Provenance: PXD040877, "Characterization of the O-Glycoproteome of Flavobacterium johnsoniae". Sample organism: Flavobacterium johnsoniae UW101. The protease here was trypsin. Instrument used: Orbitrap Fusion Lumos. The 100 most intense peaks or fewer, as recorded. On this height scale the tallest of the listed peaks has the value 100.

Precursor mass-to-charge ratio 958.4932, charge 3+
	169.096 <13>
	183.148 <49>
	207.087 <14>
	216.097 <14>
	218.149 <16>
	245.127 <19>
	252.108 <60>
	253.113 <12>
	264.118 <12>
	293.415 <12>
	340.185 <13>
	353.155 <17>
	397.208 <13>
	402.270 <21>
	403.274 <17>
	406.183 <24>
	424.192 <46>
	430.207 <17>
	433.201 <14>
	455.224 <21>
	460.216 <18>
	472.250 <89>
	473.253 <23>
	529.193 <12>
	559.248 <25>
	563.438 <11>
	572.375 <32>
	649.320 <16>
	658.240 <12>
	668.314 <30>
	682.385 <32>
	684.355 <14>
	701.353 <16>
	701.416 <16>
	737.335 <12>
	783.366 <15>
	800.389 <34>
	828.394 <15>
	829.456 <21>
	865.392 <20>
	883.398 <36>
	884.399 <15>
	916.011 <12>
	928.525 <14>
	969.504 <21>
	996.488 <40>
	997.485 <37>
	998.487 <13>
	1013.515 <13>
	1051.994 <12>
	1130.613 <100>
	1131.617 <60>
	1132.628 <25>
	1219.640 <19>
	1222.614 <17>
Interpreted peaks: internal AP (169.096), internal NT (216.097), y2+ (218.149), internal PF (245.127), b2+ (252.108), b2+ 13C (253.113), b3+ (353.155), y4+ (402.270), b4-H2O+ (406.183), b4+ (424.192), internal PAFN (430.207), b8-H2O++ (433.201), internal PFSQ (460.216), internal PAFNE (559.248), y6+ (572.375), b6+ (668.314), y7+ (701.416), b7-H2O+ (737.335), b8-H2O+ (865.392), b8+ (883.398), b8+ 13C (884.399), b9+ (996.488), b9+ 13C (997.485), b9+ 13C2 (998.487), y11+ (1130.613), y11+ 13C (1131.617), y11+ 13C2 (1132.628)
Putative peptide: HNTAPFSQIKIEDYVPAFNEGIALAK (confidence 90%)
PTMs: none; Elemental formula: C132H201N33O39; Theoretical neutral mass: 2872.4759 Da; Matched intensity: 57%; Protein's organism: Flavobacterium johnsoniae; Measured neutral mass: 2872.458 Da; Order not fixed by the main ion series: H1-N2, P5-F6, S7-Q8, K10-V15, P16-N19, G21-I22, A23-L24, A25-K26